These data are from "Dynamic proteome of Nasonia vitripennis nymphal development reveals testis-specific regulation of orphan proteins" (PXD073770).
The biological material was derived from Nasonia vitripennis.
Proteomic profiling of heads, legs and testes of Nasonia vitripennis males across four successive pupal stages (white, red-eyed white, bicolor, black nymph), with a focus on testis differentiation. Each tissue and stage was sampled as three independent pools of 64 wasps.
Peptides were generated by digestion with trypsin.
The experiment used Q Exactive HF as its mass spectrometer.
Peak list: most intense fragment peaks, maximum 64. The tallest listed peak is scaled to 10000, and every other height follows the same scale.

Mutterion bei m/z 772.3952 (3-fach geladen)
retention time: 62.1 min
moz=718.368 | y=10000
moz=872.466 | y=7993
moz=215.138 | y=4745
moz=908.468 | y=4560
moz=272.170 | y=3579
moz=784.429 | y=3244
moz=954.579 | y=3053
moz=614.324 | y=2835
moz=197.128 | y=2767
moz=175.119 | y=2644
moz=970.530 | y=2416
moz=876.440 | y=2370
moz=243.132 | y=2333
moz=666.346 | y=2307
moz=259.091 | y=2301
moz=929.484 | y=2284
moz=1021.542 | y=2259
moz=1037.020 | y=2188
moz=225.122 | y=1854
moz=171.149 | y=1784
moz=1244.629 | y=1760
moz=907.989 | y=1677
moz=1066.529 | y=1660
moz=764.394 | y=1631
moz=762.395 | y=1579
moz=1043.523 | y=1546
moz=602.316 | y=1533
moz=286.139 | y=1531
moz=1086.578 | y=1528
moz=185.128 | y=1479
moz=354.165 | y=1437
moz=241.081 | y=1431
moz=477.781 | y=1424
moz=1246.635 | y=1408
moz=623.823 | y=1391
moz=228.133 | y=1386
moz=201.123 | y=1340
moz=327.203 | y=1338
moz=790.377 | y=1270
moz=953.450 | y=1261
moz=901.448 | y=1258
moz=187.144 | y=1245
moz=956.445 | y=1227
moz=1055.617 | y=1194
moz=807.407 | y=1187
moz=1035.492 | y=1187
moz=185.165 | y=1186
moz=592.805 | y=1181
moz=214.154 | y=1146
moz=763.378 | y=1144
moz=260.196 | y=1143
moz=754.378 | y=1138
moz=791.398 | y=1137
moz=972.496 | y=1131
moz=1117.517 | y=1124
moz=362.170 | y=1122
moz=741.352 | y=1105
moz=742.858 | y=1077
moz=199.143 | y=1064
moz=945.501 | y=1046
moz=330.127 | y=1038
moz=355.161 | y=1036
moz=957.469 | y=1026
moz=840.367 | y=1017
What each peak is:
260.20: y2
187.14: y3^2+
954.58: y8
477.78: y8^2+
1055.62: y9
872.47: y15^2+
907.99: y16^2+
972.50: y17^2+
1037.02: y18^2+
243.13: b2
225.12: b2-H2O
354.17: b3-H2O
215.14: a2
330.13: internal-EEA
355.16: internal-PEQ
Call: ELEEAPPDHELTPEQVQILK
Probability correct: 90%
Mods: none
Molecular formula: C102H163N25O36
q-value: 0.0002
Organism: Nasonia vitripennis